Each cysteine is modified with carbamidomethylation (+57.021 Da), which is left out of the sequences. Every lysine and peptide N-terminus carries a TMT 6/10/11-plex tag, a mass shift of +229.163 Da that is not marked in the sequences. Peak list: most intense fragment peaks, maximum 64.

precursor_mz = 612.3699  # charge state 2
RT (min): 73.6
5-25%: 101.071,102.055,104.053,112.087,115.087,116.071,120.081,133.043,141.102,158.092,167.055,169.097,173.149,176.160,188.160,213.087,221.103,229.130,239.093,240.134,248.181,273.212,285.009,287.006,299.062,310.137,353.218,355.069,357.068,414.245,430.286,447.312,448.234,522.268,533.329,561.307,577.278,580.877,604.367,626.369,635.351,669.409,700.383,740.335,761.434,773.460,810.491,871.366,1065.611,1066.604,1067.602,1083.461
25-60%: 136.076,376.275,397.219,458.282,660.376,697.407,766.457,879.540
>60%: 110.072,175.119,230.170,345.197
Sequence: DIPAALPAAR
Conf.: near certain
Elemental formula: C52[13C]4H95N14[15N]O15
Theoretical neutral mass: 1222.7237 Da
Bond coverage: 7 of 9
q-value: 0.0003
From protein: Protein YIPF3 (YIPF3, A0A8C0N2S9)
Location: 318-327
Species: Canis lupus
Residues whose order the peaks leave open: P7-A9
Labelled peaks:
112.09 immonium R-NH3
158.09 y1-NH3
175.12 y1
229.13 y2-NH3
230.17 tag ion
240.13 int PAA
345.20 b1
353.22 int IPAA
397.22 y4-NH3
414.25 y4
430.29 a2
458.28 b2
626.37 b4
669.41 y7
697.41 b5
766.46 y8
810.49 b6
879.54 y9

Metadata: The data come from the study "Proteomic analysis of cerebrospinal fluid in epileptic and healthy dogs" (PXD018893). The sample is from Canis lupus familiaris. CSF proteins (35 µg) reduced, alkylated, acetone-precipitated, trypsin-digested, TMT sixplex labelled with pooled internal standard; nanoLC on 50 cm PepMap C18, 120 min gradient, Q Exactive Plus positive mode DDA Top8 with HCD. The peptides result from digestion with trypsin. Which instrument? Q Exactive Plus.